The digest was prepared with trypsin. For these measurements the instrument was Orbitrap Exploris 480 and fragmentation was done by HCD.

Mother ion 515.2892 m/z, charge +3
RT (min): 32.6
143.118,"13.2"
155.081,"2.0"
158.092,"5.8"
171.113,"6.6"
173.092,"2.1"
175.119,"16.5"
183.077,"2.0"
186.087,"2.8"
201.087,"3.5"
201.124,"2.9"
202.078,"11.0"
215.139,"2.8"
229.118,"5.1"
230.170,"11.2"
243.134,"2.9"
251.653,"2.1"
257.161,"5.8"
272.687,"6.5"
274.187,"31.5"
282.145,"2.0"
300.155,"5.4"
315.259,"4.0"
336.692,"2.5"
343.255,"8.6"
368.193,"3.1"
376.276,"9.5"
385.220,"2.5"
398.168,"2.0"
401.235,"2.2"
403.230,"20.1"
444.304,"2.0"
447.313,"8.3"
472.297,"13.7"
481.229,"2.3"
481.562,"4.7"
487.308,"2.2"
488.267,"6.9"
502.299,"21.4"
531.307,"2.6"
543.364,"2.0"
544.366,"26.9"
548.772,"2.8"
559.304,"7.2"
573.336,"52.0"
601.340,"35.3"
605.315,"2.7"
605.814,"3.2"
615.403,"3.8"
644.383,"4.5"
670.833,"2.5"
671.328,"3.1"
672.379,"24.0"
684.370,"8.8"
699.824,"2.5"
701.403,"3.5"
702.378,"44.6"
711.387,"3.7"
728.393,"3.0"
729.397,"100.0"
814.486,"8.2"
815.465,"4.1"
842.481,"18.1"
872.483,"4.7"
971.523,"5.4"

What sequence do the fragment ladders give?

The precursor appears at m/z 515.2892 with charge 3+; its neutral mass is 1542.846 Da.

Beginning at water plus a proton (19.018), read the y ions from the C-terminus:
y1 175.119: +156.101 = R
y2 274.187: +99.068 = V
y3 403.230: +129.043 = E
y4 502.299: +99.069 = V
y5 573.336: +71.037 = A
y6 702.378: +129.042 = E
y7 815.465: +113.087 = L/I
y8 872.483: +57.018 = G
Gap between the last y ion and the whole peptide (MH+): 671.37 = a gap (residues unknown)

Beginning at a proton (1.007), read the b ions from the N-terminus:
b1 343.255: +342.248 = L/I with the terminal +229.16
b2 472.297: +129.042 = E
b3 601.340: +129.043 = E
b4 672.379: +71.039 = A
b5 729.397: +57.018 = G
b6 842.481: +113.084 = L/I
b7 971.523: +129.042 = E

The matched sequence, [+229.1629]-IEEAGLEAVEVR, has a theoretical mass of 1542.846 Da. The masses do not tell L from I, so that choice is not read from the ladders.

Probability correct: 0.99
Matched peaks: 175.119 [y1 +R], 274.187 [y2 +V], 403.230 [y3 +E], 502.299 [y4 +V], 251.653 [y4²⁺], 573.336 [y5 +A], 702.378 [y6 +E], 815.465 [y7 +L], 872.483 [y8 +G], 343.255 [b1 +[+229.1629]-I], 472.297 [b2 +E], 601.340 [b3 +E], 672.379 [b4 +A], 729.397 [b5 +G], 842.481 [b6 +L], 971.523 [b7 +E], 158.092 [y1-NH3], 257.161 [y2-NH3], 385.220 [y3-H2O], 684.370 [y6-H2O], 711.387 [b5-H2O], 315.259 [a1], 444.304 [a2], 644.383 [a4], 701.403 [a5], 814.486 [a6], 143.118 [internal GL-CO], 171.113 [internal GL], 173.092 [internal EA-CO], 183.077 [internal EA-H2O], 201.087 [internal EA], 201.124 [internal VE-CO], 215.139 [internal LE-CO], 229.118 [internal VE], 243.134 [internal LE], 282.145 [internal GLE-H2O], 300.155 [internal GLE], 230.170 [intact tag]